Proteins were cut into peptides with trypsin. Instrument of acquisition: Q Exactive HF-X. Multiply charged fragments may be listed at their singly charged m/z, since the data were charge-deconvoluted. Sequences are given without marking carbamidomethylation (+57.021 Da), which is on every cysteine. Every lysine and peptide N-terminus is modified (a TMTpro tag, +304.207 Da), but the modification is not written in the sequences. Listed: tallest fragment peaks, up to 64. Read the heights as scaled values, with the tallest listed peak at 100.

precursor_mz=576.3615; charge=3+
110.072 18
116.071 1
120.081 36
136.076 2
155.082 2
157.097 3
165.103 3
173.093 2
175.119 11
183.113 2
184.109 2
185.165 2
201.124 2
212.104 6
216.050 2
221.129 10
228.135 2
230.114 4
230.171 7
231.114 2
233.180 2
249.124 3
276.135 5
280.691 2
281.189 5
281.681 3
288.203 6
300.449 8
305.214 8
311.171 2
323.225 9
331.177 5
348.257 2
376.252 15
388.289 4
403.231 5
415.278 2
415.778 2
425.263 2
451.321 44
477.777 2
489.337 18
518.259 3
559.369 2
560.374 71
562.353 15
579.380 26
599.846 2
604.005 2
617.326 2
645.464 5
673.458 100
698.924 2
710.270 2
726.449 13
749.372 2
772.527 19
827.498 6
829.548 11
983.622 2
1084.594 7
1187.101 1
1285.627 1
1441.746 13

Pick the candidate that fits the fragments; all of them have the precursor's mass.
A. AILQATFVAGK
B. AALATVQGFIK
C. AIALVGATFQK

Option C. b and y ions matched in the spectrum: 4 for A, 3 for B and 10 for C.

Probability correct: 0.99
Ions assigned:
120.081	immonium F
155.082	internal AT-H2O
157.097	internal VG
173.093	internal AT
212.104	internal GAT-H2O
221.129	internal TF-CO
228.135	internal VGA
230.114	internal GAT
231.114	internal TF-H2O
249.124	internal TF
276.135	internal FQ
281.681	y2-NH3 2+
305.214	whole tag
348.257	a1
376.252	b1
451.321	y1
489.337	b2
560.374	b3
562.353	y2-NH3
579.380	y2
645.464	a4
673.458	b4
726.449	y3
772.527	b5
827.498	y4
829.548	b6
983.622	b8-H2O